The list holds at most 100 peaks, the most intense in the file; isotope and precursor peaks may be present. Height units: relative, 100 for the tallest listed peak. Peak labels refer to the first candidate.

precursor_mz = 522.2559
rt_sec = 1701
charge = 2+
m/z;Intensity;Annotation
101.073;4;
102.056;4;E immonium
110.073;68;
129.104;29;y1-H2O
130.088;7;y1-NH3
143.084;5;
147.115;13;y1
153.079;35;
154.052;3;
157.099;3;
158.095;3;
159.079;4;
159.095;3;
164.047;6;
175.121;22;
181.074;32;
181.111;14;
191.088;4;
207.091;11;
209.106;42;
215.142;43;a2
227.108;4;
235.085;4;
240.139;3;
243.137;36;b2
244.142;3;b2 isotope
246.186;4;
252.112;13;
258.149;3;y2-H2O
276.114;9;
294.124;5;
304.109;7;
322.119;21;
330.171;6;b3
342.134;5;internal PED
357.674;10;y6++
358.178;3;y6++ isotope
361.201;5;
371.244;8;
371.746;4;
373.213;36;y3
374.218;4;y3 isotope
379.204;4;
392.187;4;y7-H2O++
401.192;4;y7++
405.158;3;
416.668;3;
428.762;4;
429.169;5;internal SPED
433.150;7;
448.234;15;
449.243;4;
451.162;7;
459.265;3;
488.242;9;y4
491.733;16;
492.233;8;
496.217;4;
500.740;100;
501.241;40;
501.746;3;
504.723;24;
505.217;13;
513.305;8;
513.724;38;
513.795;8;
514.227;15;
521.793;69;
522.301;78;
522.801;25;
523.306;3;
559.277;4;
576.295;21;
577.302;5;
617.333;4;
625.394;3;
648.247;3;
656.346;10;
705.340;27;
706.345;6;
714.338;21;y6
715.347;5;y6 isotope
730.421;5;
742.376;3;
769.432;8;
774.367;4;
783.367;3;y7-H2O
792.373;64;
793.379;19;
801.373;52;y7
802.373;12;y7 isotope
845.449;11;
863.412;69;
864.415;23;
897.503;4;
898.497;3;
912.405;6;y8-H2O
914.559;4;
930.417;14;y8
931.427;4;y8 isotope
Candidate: IESPEDPEK
Confidence in the match: 0.99
Not ruled out: n/a
Molecular formula: C44H70N10O19
Theoretical neutral mass: 1042.4819 Da
Precursor error: +14.7 ppm
Bonds covered: 6 of 8
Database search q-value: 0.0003
Observed mass: 1042.497 Da
Order not fixed by the main ion series: P4-E5, P7-E8

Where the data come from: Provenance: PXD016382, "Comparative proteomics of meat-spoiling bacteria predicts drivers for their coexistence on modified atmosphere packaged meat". Digestion protease: trypsin. Fragment spectra were generated by HCD and measured on Q Exactive HF-X.